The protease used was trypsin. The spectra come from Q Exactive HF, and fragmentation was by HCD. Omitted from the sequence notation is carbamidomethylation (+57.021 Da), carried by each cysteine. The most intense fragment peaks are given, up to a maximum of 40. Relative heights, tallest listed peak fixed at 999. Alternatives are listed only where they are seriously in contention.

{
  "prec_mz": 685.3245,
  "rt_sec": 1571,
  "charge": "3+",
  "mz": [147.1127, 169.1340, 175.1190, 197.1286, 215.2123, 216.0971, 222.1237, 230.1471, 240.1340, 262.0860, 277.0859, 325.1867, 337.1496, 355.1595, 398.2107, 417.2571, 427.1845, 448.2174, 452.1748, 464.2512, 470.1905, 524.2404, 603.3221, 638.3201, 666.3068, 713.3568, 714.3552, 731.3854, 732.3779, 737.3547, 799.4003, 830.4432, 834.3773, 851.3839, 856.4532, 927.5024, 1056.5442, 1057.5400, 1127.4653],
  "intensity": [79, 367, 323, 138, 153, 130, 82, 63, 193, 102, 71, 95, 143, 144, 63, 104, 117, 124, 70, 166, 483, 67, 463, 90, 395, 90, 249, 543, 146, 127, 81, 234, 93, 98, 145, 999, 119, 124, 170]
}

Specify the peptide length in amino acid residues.
18 residues.

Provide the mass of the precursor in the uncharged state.
The neutral mass is 2052.952 Da, from (m/z − 1.00728) × 3.

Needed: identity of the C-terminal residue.
R, that is, arginine.

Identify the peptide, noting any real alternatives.
[Gln->pyro-Glu]-QKDDPVANM[Oxidation]EPVQGENKR - 99%

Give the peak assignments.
{"int(PV-CO)": 169.1340, "y1": 175.1190, "int(PV)": 197.1286, "b2-H2O": 222.1237, "b2": 240.1340, "int(NM[Oxidation])": 262.0860, "int(M[Oxidation]E)": 277.0859, "int(PVQ)": 325.1867, "b3-H2O": 337.1496, "b3": 355.1595, "y3": 417.2571, "int(DDPV)": 427.1845, "b4-H2O": 452.1748, "y8^2+": 464.2512, "b4": 470.1905, "y5": 603.3221, "b6": 666.3068, "y6-H2O": 713.3568, "y6-NH3": 714.3552, "y6": 731.3854, "b7": 737.3547, "y7": 830.4432, "b8-NH3": 834.3773, "b8": 851.3839, "y8": 927.5024, "y9": 1056.5442, "y9 M+1": 1057.5400, "b10": 1127.4653}

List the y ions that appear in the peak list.
y1, y3, y5, y6, y7, y8 and y9.

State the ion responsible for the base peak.
For m/z 927.5024, the assignment is y8: the last 8 residues (PVQGENKR), charge 1+.

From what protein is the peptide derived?
Dynein axonemal assembly factor 10 (DNAAF10, Q96MX6), residues 148 to 165.